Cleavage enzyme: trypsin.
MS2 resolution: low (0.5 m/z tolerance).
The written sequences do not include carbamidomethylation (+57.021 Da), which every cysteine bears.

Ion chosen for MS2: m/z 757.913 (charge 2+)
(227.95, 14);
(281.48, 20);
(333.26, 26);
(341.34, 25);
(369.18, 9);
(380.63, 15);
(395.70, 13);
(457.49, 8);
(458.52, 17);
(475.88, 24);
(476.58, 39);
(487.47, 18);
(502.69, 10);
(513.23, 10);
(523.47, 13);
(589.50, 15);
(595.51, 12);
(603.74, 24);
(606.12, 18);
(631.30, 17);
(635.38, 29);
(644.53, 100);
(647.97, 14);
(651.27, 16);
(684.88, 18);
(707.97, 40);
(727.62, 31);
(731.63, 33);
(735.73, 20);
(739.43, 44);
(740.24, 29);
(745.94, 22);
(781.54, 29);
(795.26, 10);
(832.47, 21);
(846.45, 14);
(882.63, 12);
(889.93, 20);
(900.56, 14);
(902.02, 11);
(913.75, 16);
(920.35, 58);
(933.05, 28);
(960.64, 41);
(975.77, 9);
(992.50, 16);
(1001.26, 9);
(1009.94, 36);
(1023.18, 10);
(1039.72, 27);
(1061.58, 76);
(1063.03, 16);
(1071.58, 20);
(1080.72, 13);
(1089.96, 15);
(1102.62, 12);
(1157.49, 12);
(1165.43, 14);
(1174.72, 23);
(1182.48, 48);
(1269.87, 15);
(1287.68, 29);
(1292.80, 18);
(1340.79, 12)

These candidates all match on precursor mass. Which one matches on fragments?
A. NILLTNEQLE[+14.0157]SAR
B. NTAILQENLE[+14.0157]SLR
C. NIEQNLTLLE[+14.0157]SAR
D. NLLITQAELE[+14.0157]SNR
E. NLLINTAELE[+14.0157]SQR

Candidate A.

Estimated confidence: 90%
Peak labels: y3 (333.26); b3 (341.34); y4 (476.58); y5 (589.50); y11^2 (644.53); b7-NH3 (781.54); y7 (846.45); y8 (960.64); b9 (1039.72); y9 (1061.58); y10 (1174.72); b10 (1182.48); b11 (1269.87); y11 (1287.68); b12 (1340.79)